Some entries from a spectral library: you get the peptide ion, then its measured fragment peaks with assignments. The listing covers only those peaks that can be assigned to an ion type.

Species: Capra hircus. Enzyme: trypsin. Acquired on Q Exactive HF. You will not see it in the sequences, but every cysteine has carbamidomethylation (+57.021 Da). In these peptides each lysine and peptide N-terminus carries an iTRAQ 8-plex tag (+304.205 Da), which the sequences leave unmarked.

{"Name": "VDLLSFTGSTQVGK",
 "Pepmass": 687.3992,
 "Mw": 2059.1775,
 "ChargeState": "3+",
 "mzs": [101.071, 305.209, 404.276, 451.316, 508.335, 519.303, 604.400, 607.406, 632.387, 735.468, 745.472, 814.493, 832.504, 961.561, 979.586],
 "intensities": [0.21, 0.23, 0.30, 0.24, 1.00, 0.92, 0.09, 0.44, 0.76, 0.09, 0.50, 0.62, 0.36, 0.17, 0.15],
 "assignment": ["immonium Q", "tag ion", "b1", "y1", "y2", "b2", "a3", "y3", "b3", "y4", "b4", "b5-H2O", "b5", "b6-H2O", "b6"]}
Estimated confidence: 99%

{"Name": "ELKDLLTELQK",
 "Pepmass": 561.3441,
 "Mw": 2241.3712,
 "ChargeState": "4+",
 "mzs": [101.071, 102.055, 203.103, 231.097, 305.208, 434.249, 451.314, 490.322, 538.827, 547.332, 547.833, 579.373, 604.375, 660.917, 692.452, 702.431],
 "intensities": [0.10, 0.14, 0.06, 0.05, 0.19, 0.18, 0.40, 0.12, 0.05, 0.11, 1.00, 0.09, 0.31, 0.10, 0.06, 0.13],
 "assignment": ["immonium Q", "immonium E", "internal-TE-CO", "internal-TE", "tag ion", "b1", "y1", "b3(2+)", "b4-H2O(2+)", "b2", "b4(2+)", "y2", "b5(2+)", "b6(2+)", "y3", "b7-H2O(2+)"]}
Estimated confidence: 90%

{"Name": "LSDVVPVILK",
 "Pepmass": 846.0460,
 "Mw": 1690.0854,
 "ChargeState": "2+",
 "mzs": [418.295, 451.317, 620.351, 719.415, 818.484, 873.615],
 "intensities": [0.35, 0.44, 1.00, 0.56, 0.61, 0.32],
 "assignment": ["b1", "y1", "b3", "b4", "b5", "y5"]}
Estimated confidence: 99%

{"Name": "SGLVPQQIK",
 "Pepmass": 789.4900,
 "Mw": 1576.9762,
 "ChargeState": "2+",
 "mzs": [305.210, 392.239, 431.251, 449.260, 451.313, 534.350, 562.344, 564.396, 633.420, 661.414, 917.561],
 "intensities": [0.15, 0.18, 0.10, 0.39, 0.35, 0.47, 1.00, 0.16, 0.16, 0.82, 0.46],
 "assignment": ["tag ion", "b1", "b2-H2O", "b2", "y1", "a3", "b3", "y2", "a4", "b4", "y5"]}
Estimated confidence: 99%

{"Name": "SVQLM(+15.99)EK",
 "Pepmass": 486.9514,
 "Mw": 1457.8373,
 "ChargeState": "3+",
 "mzs": [101.071, 102.055, 305.210, 392.240, 451.316, 463.313, 473.303, 491.309, 562.346, 580.360, 591.371, 619.369, 663.395, 727.401, 732.448],
 "intensities": [0.52, 0.13, 0.22, 0.86, 0.47, 0.25, 0.30, 0.69, 0.14, 0.30, 0.14, 1.00, 0.18, 0.11, 0.12],
 "assignment": ["immonium Q", "immonium E", "tag ion", "b1", "y1", "a2", "b2-H2O", "b2", "y2-H2O", "y2", "a3", "b3", "y3-CH4SO", "y3", "b4"]}
Estimated confidence: 99%

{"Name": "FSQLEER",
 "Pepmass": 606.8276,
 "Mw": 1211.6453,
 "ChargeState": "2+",
 "mzs": [101.071, 112.087, 158.093, 175.119, 304.162, 305.211, 452.277, 539.308, 667.373, 674.347, 761.380, 909.487],
 "intensities": [0.27, 0.15, 0.21, 1.00, 0.79, 0.15, 0.39, 0.17, 0.22, 0.18, 0.33, 0.13],
 "assignment": ["immonium Q", "immonium R-NH3", "y1-NH3", "y1", "y2", "tag ion", "b1", "b2", "b3", "y5", "y6", "b5"]}
Estimated confidence: 95%